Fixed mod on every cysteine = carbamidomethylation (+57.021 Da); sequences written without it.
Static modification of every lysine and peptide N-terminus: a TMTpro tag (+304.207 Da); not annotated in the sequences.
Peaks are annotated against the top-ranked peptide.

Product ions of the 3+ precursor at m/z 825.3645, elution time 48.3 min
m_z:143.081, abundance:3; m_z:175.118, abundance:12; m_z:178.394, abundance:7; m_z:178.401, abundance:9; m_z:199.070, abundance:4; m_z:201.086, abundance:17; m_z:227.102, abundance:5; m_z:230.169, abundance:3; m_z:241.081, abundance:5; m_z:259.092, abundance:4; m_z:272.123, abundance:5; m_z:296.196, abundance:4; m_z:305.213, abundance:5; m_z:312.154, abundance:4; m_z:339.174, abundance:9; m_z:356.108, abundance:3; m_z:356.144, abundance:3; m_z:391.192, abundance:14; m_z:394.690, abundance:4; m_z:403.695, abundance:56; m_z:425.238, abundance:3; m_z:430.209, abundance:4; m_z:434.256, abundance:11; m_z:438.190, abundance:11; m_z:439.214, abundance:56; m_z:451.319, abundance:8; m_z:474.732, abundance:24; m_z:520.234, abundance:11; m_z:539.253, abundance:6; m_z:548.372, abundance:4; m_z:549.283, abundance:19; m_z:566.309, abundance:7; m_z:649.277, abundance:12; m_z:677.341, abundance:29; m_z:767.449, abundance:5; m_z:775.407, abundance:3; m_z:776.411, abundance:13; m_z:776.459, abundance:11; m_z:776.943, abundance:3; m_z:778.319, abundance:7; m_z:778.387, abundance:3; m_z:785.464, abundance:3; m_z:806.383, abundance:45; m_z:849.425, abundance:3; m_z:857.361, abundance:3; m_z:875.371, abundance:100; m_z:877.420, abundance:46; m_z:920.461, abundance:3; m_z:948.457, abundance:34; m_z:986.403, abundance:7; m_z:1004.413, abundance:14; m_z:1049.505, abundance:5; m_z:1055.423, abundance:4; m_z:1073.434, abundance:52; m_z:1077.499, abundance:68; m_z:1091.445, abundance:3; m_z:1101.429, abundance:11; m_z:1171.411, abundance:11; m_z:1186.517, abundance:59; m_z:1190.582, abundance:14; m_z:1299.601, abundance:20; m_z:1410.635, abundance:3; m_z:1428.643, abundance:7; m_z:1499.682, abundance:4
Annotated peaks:
AA internal: 143.081
y1: 175.118
EA internal: 201.086
EP internal: 227.102
EE-H2O internal: 241.081
EE internal: 259.092
EAA internal: 272.123
whole tag: 305.213
EPE internal: 356.144
y3: 391.192
b1: 434.256
y7++: 438.190
y4: 520.234
b2: 549.283
y5: 649.277
b3: 677.341
y6: 778.319
a4: 778.387
b4: 806.383
a5: 849.425
y7-H2O: 857.361
y7: 875.371
b5: 877.420
a6: 920.461
b6: 948.457
y8-H2O: 986.403
y8: 1004.413
a7: 1049.505
y9-H3PO4: 1073.434
b7: 1077.499
y9: 1171.411
y10-H3PO4: 1186.517
b8: 1190.582
y11-H3PO4: 1299.601
y12-H3PO4: 1428.643
y13-H3PO4: 1499.682
Best match: EDQEAAELLS[+79.9663]EPEEESER
ID confidence: secure
Modified residues: phosphorylation on S10
Formula: C92[13C]7H158N23[15N]2O46P
Mass error: +0.4 ppm
Intensity explained: 71%
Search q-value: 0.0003

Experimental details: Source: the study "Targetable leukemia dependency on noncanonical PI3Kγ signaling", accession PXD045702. The sample analysed here came from Homo sapiens. The sample: extract: phosphopeptide enrichment (Fe-NTA). The protein sample was treated with trypsin for digestion. Mass spectrometer Orbitrap Fusion Lumos, fragmentation HCD.